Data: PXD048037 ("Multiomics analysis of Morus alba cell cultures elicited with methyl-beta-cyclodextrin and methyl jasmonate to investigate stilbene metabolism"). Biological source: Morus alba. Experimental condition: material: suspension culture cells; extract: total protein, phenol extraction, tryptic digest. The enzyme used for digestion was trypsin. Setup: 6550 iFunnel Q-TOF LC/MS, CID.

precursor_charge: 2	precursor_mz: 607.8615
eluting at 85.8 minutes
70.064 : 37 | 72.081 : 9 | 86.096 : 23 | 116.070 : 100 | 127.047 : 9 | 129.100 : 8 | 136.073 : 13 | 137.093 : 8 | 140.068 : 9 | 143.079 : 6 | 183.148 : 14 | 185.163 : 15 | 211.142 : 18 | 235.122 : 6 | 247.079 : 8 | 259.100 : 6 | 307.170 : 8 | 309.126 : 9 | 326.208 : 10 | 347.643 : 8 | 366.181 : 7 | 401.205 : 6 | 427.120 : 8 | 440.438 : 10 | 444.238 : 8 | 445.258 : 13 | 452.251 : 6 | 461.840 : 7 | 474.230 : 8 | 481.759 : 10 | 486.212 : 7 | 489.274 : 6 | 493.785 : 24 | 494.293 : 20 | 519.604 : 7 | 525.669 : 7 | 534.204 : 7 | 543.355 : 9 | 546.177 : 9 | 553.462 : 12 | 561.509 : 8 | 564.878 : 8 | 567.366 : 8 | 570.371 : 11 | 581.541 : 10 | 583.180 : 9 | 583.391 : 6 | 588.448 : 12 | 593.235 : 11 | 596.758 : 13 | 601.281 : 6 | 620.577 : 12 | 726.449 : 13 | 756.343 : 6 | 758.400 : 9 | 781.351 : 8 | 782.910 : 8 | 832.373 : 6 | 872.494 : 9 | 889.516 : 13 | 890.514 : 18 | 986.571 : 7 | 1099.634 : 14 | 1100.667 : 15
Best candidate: no reliable match
Neutral mass: 1213.708 Da